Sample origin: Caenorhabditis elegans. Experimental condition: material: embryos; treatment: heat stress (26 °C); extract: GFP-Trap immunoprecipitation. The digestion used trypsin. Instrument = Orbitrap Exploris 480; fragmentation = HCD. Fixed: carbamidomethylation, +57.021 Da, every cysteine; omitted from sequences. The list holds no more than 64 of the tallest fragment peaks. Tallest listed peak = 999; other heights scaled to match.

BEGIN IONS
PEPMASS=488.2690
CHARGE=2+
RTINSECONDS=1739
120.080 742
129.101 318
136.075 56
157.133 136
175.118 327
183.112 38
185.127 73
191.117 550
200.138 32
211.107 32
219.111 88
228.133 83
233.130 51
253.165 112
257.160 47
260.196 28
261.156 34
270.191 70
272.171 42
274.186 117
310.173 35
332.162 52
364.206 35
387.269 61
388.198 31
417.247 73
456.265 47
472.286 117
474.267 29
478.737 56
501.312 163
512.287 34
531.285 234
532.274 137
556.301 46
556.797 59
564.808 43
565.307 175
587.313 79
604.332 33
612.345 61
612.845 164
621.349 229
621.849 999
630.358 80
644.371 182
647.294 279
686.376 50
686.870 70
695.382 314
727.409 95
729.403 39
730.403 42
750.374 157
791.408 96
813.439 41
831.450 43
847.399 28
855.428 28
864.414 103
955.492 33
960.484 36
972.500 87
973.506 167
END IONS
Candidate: ALM[Oxidation]IGAVER, probability 85%
Modifications: oxidation on M3; Elemental formula: C41H74N12O13S; Error: +1.6 ppm; Share of listed intensity explained: 16%; Backbone bonds with an ion: 5 of 8; From protein: Splicing factor 3B subunit 3 (teg-4, O44985); Protein positions: 130-138; Organism: Caenorhabditis elegans; Precursor neutral mass: 974.523 Da; Order not fixed by the main ion series: A1-L2, A6-E8
Interpreted peaks:
157.133  a2
175.118  y1
185.127  b2
332.162  b3
456.265  precursor-CH4SO++
474.267  y4
531.285  y5
644.371  y6
727.409  y7-CH4SO
791.408  y7